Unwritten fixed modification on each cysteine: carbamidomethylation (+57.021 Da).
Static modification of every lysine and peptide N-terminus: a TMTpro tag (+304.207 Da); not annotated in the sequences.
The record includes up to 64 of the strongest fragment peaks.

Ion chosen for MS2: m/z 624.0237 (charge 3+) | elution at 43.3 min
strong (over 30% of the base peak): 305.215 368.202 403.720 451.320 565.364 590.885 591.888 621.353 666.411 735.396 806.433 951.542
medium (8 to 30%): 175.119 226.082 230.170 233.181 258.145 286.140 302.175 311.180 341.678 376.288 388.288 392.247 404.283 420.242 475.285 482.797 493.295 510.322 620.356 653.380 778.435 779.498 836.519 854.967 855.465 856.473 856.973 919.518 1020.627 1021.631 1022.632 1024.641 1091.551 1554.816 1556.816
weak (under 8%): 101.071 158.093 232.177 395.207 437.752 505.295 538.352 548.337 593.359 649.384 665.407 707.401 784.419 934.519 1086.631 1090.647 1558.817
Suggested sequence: STQNAIDGITNK
Chance of being right: 50%
Also possible: STQNALDGITNK, 45%
The I/L forms fit the peaks equally well.
Measured neutral mass: 1869.049 Da
Annotated peaks, taking the likeliest candidate:
101.071	imm(Q)
286.140	int IDG
305.215	intact tag
392.247	b1
451.320	y1
475.285	b2-H2O
493.295	b2
548.337	y2-NH3
565.364	y2
593.359	a3
621.353	b3
649.384	y3-NH3
666.411	y3
707.401	a4
735.396	b4
778.435	a5
779.498	y4
806.433	b5
836.519	y5
919.518	b6
934.519	y6-NH3
951.542	y6

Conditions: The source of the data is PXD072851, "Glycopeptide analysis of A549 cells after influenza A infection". Experimental condition: organism: Homo sapiens; influenza A virus; strain: A549; material: cells; fraction: F14. Protease for the digest: trypsin. Precursor fragmentation: HCD.